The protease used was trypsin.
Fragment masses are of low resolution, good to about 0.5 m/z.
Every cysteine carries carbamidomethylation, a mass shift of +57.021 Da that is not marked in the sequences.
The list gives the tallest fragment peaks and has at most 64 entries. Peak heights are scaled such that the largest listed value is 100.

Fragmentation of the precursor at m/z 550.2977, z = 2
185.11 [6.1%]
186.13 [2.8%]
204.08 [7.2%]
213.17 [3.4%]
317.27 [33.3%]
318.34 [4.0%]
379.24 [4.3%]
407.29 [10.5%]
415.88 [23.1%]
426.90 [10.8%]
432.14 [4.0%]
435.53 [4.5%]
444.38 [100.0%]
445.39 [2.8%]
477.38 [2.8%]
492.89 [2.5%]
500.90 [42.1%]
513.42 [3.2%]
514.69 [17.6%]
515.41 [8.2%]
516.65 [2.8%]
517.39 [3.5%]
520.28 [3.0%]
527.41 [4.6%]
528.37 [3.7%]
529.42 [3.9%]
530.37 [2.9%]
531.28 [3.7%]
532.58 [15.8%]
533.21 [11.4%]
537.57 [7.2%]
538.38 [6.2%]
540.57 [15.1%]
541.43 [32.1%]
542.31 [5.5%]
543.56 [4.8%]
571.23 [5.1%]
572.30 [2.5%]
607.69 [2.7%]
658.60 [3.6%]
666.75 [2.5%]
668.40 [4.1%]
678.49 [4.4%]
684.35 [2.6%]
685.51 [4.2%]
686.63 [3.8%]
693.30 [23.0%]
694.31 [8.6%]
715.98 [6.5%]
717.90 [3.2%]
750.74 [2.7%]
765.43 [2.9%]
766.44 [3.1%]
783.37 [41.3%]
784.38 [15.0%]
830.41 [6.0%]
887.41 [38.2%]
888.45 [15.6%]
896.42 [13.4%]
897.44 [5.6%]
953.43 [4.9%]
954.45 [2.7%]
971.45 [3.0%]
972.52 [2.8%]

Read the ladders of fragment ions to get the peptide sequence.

The neutral mass of the precursor (m/z 550.2977, 2+) is 1098.581 Da.

The y series is read from the C-terminus and starts from water plus a proton (19.018):
y2 204.08: +185.06 = a gap (could be A + N, or G + K/Q, in either order)
y3 317.27: +113.19 = L/I
y4 432.14: +114.87 = D
y6 693.30: +261.16 = a gap (could be C(+57.02) + T, or F + N, or M(+15.99) + N, in either order)
y7 830.41: +137.11 = H
y8 887.41: +57.00 = G
Gap between the last y ion and the whole peptide (MH+): 212.18 = a gap (could be D + P, or L/I + V, in either order)

b-ion ladder, read starting at the N-terminus, from a single proton (1.007):
b2 213.17: +212.16 = a gap (could be D + P, or L/I + V, in either order)
b4 407.29: +194.12 = a gap (could be G + H, or P + P, in either order)
b6 668.40: +261.11 = a gap (could be C(+57.02) + T, or F + N, or M(+15.99) + N, in either order)
b7 783.37: +114.97 = D
b8 896.42: +113.05 = L/I
b9 953.43: +57.01 = G
Beyond the last b ion, up to the whole peptide (MH+, less water): 128.15 = K/Q

So far the sequence reads <212.16>GH<261.11>DLG(K/Q), with masses in place of the unread parts. L stands for leucine or isoleucine, which have the same mass.

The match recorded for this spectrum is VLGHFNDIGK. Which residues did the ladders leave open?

- VL: calculated 212.152, observed 212.16
- FN: calculated 261.111, observed 261.11
Total: 1098.582 Da calculated, 1098.581 Da from the precursor.

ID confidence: 0.99
Labelled peaks: y2 204.08, y3 317.27, y4 432.14, y6 693.30, y7 830.41, y7^2 415.88, y8 887.41, y8^2 444.38, y9^2 500.90, b2 213.17, b4 407.29, b6 668.40, b7 783.37, b8 896.42, b9 953.43, b7-H2O 765.43, a2 185.11, a4 379.24, precursor-H2O^2 541.43, y6 13C 694.31, b7 13C 784.38, y8 13C 888.45, b8 13C 897.44, b9 13C 954.45